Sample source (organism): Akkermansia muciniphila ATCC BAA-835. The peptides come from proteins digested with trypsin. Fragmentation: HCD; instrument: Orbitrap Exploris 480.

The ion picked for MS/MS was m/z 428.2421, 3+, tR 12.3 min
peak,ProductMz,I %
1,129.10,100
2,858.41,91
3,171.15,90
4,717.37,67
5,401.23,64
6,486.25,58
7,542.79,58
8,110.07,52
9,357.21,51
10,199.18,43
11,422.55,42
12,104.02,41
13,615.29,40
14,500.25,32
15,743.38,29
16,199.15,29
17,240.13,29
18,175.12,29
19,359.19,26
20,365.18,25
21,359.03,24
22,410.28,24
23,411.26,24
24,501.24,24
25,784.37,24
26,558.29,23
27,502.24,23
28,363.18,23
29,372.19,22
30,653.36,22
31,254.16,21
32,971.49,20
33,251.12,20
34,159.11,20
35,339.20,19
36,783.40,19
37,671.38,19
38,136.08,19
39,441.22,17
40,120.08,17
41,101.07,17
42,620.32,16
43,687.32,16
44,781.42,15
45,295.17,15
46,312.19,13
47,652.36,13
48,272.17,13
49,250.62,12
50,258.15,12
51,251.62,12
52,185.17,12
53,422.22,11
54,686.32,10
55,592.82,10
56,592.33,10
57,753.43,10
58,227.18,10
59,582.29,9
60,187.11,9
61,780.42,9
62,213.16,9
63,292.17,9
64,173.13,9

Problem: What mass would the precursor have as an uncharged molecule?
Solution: Neutral mass = 3 × (m/z − 1.00728) = 1281.704 Da.

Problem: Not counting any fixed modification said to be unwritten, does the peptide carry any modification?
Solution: Modifications to report: none.

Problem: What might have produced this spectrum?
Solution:
- VVIIDKDNNPR (0.99)

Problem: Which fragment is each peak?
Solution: {"171.15": "a2", "175.12": "y1", "199.15": "b2", "254.16": "y2-H2O", "272.17": "y2", "357.21": "int(IDK)", "372.19": "y6^2+", "486.25": "y8^2+", "542.79": "y9^2+", "592.33": "y10^2+", "615.29": "y5", "743.38": "y6", "858.41": "y7", "971.49": "y8"}

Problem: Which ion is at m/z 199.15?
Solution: The peak at m/z 199.15 comes from b2, that is, the first 2 residues (VV), charge 1+.

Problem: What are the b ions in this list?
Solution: b2.

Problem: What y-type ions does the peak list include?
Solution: y1, y2, y5, y6, y7, y8, y9 and y10.

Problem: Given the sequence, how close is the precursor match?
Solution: We calculate m/z 428.2420, so the error is +0.3 ppm.